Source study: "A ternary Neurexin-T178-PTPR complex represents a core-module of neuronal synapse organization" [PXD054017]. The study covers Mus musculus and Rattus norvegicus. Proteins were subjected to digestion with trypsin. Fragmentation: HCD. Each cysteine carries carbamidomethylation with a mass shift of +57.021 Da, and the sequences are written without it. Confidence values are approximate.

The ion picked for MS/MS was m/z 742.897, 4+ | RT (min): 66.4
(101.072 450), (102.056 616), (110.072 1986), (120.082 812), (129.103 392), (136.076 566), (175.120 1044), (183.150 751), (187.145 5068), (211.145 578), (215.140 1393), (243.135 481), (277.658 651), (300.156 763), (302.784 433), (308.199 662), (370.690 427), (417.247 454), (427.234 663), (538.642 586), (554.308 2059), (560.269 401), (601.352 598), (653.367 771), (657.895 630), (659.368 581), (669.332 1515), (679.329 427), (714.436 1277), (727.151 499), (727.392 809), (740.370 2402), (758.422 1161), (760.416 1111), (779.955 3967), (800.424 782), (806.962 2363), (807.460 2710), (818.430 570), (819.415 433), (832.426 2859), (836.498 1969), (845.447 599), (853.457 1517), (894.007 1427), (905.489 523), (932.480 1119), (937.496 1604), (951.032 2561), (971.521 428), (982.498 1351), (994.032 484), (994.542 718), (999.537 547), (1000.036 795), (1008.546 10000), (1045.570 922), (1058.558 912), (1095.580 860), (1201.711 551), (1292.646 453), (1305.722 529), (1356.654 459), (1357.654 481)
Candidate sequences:
* RLNFQTPGM(ox)ASHPPIPILELADHIER (confidence 98%)
Modified residues: oxidation on M9
Explained intensity: 44%
Bonds covered: 12 of 25
Precursor neutral mass: 2967.559 Da
Residues the ladder does not order: R1-Q5, P7-H12, P13-I15, P16-I17, I24-E25
Peak annotations:
mz,ion
832.426,b15²⁺
807.460,y14²⁺+i
740.370,y6
806.962,y14²⁺
554.308,y4
110.072,imm. H
937.496,b17²⁺
853.457,y7
669.332,y5
982.498,y8
760.416,b6
175.120,y1
1058.558,b19²⁺
1095.580,y9
120.082,imm. F
653.367,y11²⁺
300.156,LAD internal
994.542,b18²⁺+i
427.234,y7²⁺
308.199,PPI internal
277.658,y4²⁺
102.056,imm. E
659.368,b5
1305.722,y11
994.032,b18²⁺
1357.654,b12+i
1356.654,b12
417.247,y3
101.072,imm. Q
370.690,y6²⁺